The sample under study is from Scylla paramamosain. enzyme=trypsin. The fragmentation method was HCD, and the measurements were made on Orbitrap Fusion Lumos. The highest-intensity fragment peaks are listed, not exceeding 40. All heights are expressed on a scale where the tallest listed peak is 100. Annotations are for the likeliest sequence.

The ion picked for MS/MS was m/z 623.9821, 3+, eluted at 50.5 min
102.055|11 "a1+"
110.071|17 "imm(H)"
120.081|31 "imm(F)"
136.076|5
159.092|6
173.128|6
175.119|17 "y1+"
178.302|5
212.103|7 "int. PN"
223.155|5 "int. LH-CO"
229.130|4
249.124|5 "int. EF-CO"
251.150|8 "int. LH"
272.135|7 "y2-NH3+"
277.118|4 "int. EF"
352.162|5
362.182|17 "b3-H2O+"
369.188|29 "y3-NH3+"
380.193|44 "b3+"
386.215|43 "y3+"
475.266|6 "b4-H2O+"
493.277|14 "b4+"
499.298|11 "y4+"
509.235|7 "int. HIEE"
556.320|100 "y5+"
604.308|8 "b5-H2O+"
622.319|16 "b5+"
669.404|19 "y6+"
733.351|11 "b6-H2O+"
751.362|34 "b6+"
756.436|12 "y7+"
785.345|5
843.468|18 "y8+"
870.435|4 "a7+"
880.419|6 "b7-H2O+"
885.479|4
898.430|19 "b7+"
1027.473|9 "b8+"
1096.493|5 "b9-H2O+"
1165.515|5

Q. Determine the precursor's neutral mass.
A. By the relation M = (m/z − 1.00728) × 3, M is 1868.924 Da.

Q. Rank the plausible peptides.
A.
- ELHIEEFESSLGLPNR (confidence 99%)

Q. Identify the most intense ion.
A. At m/z 556.320 the ion is y5+, which denotes the last 5 residues (GLPNR), charge 1+.

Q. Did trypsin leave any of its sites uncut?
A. No missed cleavages.

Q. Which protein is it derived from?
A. Tyrosinase copper-binding domain-containing protein (O3P69_015327, A0AAW0T6A2), residues 575 to 590.

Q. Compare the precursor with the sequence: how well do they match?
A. Taking 623.9829 as the calculated m/z, the error equals -1.3 ppm.